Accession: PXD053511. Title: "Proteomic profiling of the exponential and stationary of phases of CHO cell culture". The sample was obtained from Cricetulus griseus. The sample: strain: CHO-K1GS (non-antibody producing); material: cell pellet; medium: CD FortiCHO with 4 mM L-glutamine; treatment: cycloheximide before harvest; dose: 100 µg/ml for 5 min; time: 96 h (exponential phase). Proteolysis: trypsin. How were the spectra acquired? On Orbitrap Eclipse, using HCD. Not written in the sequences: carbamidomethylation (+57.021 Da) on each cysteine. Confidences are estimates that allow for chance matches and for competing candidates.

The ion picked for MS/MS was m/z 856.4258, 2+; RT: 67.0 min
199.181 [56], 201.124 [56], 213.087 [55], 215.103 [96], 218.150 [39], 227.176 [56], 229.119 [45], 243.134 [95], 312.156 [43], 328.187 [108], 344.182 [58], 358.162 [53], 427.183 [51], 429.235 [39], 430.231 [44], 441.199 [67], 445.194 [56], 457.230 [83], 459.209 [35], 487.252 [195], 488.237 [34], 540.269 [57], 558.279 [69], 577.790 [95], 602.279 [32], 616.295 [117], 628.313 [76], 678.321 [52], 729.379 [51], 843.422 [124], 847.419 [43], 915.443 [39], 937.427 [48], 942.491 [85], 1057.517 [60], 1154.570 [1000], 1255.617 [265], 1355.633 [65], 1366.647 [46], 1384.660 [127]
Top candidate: VDIETPDVNIEGPDAK [very strong]
PTMs: none | Calculated mass: 1710.8312 Da | Backbone bonds with an ion: 12 of 15 | Source protein: Neuroblast differentiation-associated protein AHNAK isoform X20 (Ahnak, A0A9J7GVT0) | Taxon: Cricetulus griseus | Stretches of unproven order: V1-D2, P13-D14, A15-K16
Peak labels:
199.181 [56] = unknown, 201.124 [56] = y2-NH3, 213.087 [55] = PD internal, 215.103 [96] = b2, 218.150 [39] = y2, 227.176 [56] = unknown, 229.119 [45] = DI internal, 243.134 [95] = IE internal, 312.156 [43] = PDV internal, 328.187 [108] = b3, 344.182 [58] = IET internal, 358.162 [53] = DIE internal, 427.183 [51] = unknown, 429.235 [39] = a4, 430.231 [44] = y4, 441.199 [67] = unknown, 445.194 [56] = unknown, 457.230 [83] = b4, 459.209 [35] = DIET internal, 487.252 [195] = y5, 488.237 [34] = unknown, 540.269 [57] = b5-H2O, 558.279 [69] = b5, 577.790 [95] = y11++, 602.279 [32] = unknown, 616.295 [117] = y6, 628.313 [76] = y12++, 678.321 [52] = unknown, 729.379 [51] = y7, 843.422 [124] = y8, 847.419 [43] = p-H2O++, 915.443 [39] = unknown, 937.427 [48] = unknown, 942.491 [85] = y9, 1057.517 [60] = y10, 1154.570 [1000] = y11, 1255.617 [265] = y12, 1355.633 [65] = unknown, 1366.647 [46] = y13-H2O, 1384.660 [127] = y13
Probably co-isolated: LLEPEDVDVVNPDEK, charge 2, m/z 855.93; its peaks: b2 227.176, y4 488.237, y5 602.279, y8 915.443, y12 1355.633